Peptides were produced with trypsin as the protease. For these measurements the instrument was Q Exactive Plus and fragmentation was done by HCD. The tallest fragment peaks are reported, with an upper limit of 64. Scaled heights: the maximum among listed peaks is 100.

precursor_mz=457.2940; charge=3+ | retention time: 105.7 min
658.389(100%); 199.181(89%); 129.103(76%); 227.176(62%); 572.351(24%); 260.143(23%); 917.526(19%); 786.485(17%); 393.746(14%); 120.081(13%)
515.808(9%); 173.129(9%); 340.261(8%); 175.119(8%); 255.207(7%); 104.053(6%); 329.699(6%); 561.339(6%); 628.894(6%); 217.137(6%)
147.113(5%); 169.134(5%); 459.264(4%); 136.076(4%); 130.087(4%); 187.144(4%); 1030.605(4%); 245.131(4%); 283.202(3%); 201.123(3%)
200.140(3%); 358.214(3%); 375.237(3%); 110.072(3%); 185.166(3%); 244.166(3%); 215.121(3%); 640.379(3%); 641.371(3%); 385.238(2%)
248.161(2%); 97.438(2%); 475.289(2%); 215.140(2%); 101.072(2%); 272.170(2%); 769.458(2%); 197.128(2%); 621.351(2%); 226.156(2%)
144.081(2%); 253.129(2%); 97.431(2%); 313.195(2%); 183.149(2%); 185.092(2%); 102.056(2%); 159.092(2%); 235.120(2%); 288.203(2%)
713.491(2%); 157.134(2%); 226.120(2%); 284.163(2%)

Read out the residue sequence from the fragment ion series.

With a charge of 3+, the precursor at m/z 457.2940 amounts to 1368.860 Da as a neutral molecule.

The y-ion series, read from the C-terminus, with a start of 19.018 (water plus a proton):
y1 175.119: +156.101 = R
y3 375.237: +200.118 = a gap (could be L/I + S, or T + V, in either order)
y5 561.339: +186.102 = a gap (could be S + V, in either order)
y6 658.389: +97.050 = P
y7 786.485: +128.096 = K
y8 917.526: +131.041 = M
y9 1030.605: +113.079 = L/I
Last y -> MH+ (whole peptide): 339.26 = unidentified residues

b ladder from the N-terminus, baseline proton = 1.007:
b2 227.176: +226.169 = a gap consistent with L/I + L/I
b3 340.261: +113.085 = L/I

So far the sequence reads <gap 226.169>LLMKP<gap 186.102><gap 200.118>R, with masses in place of the unread parts. I and L are not distinguished.

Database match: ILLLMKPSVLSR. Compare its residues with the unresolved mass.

- IL: calculated 226.168, observed 226.169
- SV: calculated 186.100, observed 186.102
- LS: calculated 200.116, observed 200.118
Total: 1368.853 Da calculated, 1368.860 Da from the precursor.

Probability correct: 99%
Marked peaks: 104.053 [imm. M]; 173.129 [LS-CO internal]; 175.119 [y1]; 185.092 [PS internal]; 199.181 [a2]; 201.123 [LS internal]; 217.137 [LM-CO internal]; 226.156 [KP internal]; 227.176 [b2]; 245.131 [LM internal]; 260.143 [MK internal]; 272.170 [y5-H2O++]; 284.163 [PSV internal]; 329.699 [y6++]; 340.261 [b3]; 358.214 [LLM internal]; 375.237 [y3]; 393.746 [y7++]; 459.264 [y8++]; 515.808 [y9++]; 561.339 [y5]; 572.351 [y10++]; 628.894 [y11++]; 640.379 [y6-H2O]; 658.389 [y6]; 769.458 [y7-NH3]; 786.485 [y7]; 917.526 [y8]; 1030.605 [y9]